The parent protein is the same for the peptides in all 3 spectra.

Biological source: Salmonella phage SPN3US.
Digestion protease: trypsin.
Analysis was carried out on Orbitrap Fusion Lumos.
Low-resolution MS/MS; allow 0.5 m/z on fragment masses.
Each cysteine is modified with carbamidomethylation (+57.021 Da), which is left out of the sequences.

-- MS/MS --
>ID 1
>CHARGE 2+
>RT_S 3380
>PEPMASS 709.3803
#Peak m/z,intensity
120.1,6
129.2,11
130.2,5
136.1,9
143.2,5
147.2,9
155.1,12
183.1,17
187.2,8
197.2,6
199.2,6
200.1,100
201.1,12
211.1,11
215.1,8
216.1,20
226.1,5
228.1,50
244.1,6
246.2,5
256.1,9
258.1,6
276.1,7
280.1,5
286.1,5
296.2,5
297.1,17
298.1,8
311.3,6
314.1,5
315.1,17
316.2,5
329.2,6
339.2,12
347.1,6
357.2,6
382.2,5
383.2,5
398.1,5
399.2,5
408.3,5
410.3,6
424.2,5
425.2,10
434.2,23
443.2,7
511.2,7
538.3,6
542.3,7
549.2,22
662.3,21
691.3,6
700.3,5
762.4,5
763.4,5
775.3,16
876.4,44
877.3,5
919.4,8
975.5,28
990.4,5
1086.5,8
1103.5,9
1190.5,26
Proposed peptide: NLSQVTLIDSAEK
Probability: 0.99
Fragment ions:
- y1, 147.2
- a2, 200.1
- b2-NH3, 211.1
- b2, 228.1
- y2-H2O, 258.1
- y2, 276.1
- b3-H2O, 297.1
- b3, 315.1
- y3-H2O, 329.2
- y3, 347.1
- b4-H2O, 425.2
- y4, 434.2
- b4, 443.2
- b5, 542.3
- y5, 549.2
- y6, 662.3
- prec-H2O^2, 700.3
- y7, 775.3
- y8, 876.4
- y8 M+1, 877.3
- y9, 975.5
- y10-NH3, 1086.5
- y10, 1103.5
- y11, 1190.5

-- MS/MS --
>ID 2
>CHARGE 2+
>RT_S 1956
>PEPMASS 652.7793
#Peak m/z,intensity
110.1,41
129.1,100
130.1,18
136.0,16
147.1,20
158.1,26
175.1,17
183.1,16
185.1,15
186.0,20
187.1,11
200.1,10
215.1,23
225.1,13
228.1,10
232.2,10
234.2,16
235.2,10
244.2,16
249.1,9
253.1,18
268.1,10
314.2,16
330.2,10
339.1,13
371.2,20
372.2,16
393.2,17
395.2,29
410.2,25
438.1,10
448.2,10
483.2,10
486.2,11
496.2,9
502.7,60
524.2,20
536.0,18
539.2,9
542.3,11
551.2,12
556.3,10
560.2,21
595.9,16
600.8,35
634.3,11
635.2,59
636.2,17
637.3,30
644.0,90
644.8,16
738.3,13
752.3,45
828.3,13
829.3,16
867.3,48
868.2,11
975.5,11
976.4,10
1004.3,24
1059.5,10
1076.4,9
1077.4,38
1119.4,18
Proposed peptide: NADHDDLEYGR
Probability: 0.99
Fragment ions:
- Imm-H, 110.1
- Imm-Y, 136.0
- a2 or y1-NH3, 158.1
- y1, 175.1
- b2, 186.0
- y2, 232.2
- y3, 395.2
- a4, 410.2
- b4, 438.1
- y8^2, 502.7
- y4, 524.2
- y9^2, 560.2
- y10^2, 595.9
- y5, 637.3
- prec-H2O^2, 644.0
- y6, 752.3
- y7, 867.3
- y7 M+1, 868.2
- y8, 1004.3
- y9, 1119.4

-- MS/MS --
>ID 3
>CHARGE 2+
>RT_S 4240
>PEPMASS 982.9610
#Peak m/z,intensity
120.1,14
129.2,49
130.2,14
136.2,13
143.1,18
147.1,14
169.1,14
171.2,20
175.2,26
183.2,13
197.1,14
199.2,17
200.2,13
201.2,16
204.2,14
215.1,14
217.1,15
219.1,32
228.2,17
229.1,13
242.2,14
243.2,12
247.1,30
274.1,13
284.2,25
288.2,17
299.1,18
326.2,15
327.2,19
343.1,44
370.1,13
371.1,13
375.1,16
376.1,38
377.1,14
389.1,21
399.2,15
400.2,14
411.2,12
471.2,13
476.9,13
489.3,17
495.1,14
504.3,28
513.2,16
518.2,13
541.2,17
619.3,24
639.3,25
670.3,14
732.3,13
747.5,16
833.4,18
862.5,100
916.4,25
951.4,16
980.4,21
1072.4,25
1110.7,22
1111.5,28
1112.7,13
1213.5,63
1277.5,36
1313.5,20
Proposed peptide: GLTDGDEPTVM[Oxidation]TLDESLR
Probability: 0.99
Fragment ions:
- a2, 143.1
- b2, 171.2
- y1, 175.2
- y2, 288.2
- y3, 375.1
- y4, 504.3
- b6-H2O, 541.2
- y5, 619.3
- b7-H2O, 670.3
- y6, 732.3
- y7, 833.4
- y8, 980.4
- y11, 1277.5

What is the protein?
Putative virion structural protein 18 (SPN3US_0152, G5DEP5).

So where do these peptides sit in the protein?
GLTDGDEPTVMTLDESLR (206-223), NADHDDLEYGR (224-234), NLSQVTLIDSAEK (308-320).

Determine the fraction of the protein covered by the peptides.
Sequence coverage: 42/332 residues, 13%.